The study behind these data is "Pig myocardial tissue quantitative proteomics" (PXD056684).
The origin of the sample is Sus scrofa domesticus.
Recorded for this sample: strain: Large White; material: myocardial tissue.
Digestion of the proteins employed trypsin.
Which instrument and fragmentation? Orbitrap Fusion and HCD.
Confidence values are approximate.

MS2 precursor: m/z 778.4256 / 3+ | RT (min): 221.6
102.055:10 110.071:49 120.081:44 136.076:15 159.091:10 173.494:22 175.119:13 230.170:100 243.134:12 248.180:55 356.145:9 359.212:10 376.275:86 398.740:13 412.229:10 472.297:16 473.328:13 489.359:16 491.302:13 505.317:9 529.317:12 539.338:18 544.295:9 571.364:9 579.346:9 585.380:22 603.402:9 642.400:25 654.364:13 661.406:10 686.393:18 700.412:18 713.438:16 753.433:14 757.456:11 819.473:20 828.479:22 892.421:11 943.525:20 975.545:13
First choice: (tmt)-EIGLWFHPEELVDYK(tmt), 99%
Chemical formula: C106[13C]8H167N21[15N]2O29
Calculated monoisotopic mass: 2332.2509 Da
Error: +1.7 ppm
Explained intensity: 58%
Bonds covered: 10 of 14
Neutral mass: 2332.255 Da
Residues whose order the peaks leave open: H7-L11
Matched peaks:
* 102.06 = immonium E
* 110.07 = immonium H
* 120.08 = immonium F
* 136.08 = immonium Y
* 159.09 = immonium W
* 230.17 = intact tag
* 243.13 = internal EL
* 356.15 = internal PEE
* 359.21 = b1
* 376.28 = y1
* 472.30 = b2
* 529.32 = b3
* 539.34 = y2
* 642.40 = b4
* 654.36 = y3
* 753.43 = y4
* 828.48 = b5
* 975.55 = b6